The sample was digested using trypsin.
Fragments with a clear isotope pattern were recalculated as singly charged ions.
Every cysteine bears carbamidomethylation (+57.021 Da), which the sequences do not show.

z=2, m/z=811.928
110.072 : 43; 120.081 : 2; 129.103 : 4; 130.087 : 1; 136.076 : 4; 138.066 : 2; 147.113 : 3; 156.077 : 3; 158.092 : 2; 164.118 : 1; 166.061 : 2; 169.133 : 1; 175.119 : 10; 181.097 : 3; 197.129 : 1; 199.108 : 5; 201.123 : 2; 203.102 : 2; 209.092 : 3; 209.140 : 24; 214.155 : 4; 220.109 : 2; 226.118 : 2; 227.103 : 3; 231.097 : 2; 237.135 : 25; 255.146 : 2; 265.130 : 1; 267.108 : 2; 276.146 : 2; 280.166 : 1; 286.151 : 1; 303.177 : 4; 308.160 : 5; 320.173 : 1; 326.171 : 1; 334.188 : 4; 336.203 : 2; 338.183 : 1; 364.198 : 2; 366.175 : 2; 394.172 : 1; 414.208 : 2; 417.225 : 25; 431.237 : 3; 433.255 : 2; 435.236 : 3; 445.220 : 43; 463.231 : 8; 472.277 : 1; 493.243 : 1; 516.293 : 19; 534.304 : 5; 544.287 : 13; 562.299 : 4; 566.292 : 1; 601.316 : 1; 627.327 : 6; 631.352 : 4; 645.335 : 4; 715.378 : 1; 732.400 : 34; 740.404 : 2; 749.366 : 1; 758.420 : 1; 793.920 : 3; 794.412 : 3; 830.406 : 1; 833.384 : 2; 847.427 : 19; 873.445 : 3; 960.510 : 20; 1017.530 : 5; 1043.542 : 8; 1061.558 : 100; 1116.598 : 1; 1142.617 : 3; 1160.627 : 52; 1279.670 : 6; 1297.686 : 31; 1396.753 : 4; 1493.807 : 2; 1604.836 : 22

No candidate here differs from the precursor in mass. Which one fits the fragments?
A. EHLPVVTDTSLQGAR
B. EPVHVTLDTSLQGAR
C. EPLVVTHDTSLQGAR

B. Matches among the b and y ions: 8 for A, 16 for B and 9 for C.

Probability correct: 99%
Fragment annotation:
| m/z | ion |
|---|---|
| 110.07 | imm. H |
| 158.09 | y1-NH3 |
| 169.13 | int. PV-CO |
| 175.12 | y1 |
| 197.13 | int. PV |
| 199.11 | a2 |
| 201.12 | int. VT |
| 209.09 | b2-H2O |
| 209.14 | int. VH-CO |
| 227.10 | b2 |
| 237.14 | int. VH |
| 286.15 | y3-NH3 |
| 303.18 | y3 |
| 308.16 | b3-H2O |
| 320.17 | int. HVT-H2O |
| 326.17 | b3 |
| 334.19 | int. PVH |
| 336.20 | int. VHV |
| 338.18 | int. HVT |
| 414.21 | y4-NH3 |
| 431.24 | y4 |
| 433.26 | int. PVHV |
| 435.24 | a4 |
| 445.22 | b4-H2O |
| 463.23 | b4 |
| 534.30 | a5 |
| 544.29 | b5-H2O |
| 562.30 | b5 |
| 631.35 | y6 |
| 645.34 | b6-H2O |
| 715.38 | y7-NH3 |
| 732.40 | y7 |
| 758.42 | b7-H2O |
| 830.41 | y8-NH3 |
| 847.43 | y8 |
| 873.45 | b8-H2O |
| 960.51 | y9 |
| 1043.54 | y10-H2O |
| 1061.56 | y10 |
| 1142.62 | y11-H2O |
| 1160.63 | y11 |
| 1279.67 | y12-H2O |
| 1297.69 | y12 |
| 1396.75 | y13 |
| 1493.81 | y14 |